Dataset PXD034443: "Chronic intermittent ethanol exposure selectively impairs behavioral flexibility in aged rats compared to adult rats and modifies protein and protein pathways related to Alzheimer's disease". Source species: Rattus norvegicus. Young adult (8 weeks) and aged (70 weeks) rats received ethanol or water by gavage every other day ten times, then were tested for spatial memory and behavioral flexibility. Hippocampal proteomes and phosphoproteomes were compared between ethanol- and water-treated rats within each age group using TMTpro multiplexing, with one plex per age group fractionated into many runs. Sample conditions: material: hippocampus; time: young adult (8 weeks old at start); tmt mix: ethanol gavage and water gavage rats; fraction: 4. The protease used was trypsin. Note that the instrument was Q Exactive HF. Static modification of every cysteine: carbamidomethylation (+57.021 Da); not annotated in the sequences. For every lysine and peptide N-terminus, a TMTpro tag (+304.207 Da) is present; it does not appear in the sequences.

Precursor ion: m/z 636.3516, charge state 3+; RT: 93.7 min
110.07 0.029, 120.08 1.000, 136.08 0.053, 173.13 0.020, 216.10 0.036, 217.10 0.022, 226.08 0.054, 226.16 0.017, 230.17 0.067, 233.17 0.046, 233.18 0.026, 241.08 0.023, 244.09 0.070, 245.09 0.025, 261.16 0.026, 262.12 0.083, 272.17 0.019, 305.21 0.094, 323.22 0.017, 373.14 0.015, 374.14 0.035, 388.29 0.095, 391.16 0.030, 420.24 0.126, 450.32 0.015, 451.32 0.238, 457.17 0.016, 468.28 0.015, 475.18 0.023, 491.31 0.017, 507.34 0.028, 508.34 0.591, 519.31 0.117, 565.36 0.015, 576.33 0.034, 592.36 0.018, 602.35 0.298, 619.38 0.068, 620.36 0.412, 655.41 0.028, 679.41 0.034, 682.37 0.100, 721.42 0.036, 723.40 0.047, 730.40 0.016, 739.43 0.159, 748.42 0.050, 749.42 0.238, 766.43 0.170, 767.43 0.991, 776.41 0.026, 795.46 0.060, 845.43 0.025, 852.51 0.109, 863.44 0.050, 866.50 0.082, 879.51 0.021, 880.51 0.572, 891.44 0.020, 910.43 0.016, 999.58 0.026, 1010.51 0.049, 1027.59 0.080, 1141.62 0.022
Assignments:
  120.08 Imm-F
  216.10 internal NE-CO
  226.08 internal NE-H2O
  226.16 y(1)^2
  233.17 internal FL-CO
  244.09 internal NE
  261.16 internal FL
  262.12 internal FN
  305.21 intact tag
  373.14 internal NEE
  391.16 internal FNE
  420.24 b(1)
  451.32 y(1)
  491.31 a(2)
  508.34 y(2)
  519.31 b(2)
  592.36 a(3)
  602.35 b(3)-H2O
  619.38 y(3)-H2O
  620.36 b(3)
  739.43 a(4)
  748.42 y(4)-H2O
  749.42 b(4)-H2O
  766.43 y(4)
  767.43 b(4)
  852.51 a(5)
  863.44 y(5)-NH3
  880.51 b(5)
  999.58 a(6)
  1010.51 y(6)-NH3
  1027.59 b(6)
  1141.62 b(7)
Peptide matches:
#1 DVTFLFNEEGK | 0.99
Mods: only the fixed ones | Precursor mass error: -0.2 ppm | Intensity explained: 84% | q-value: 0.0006 | Residues the ladder does not order: none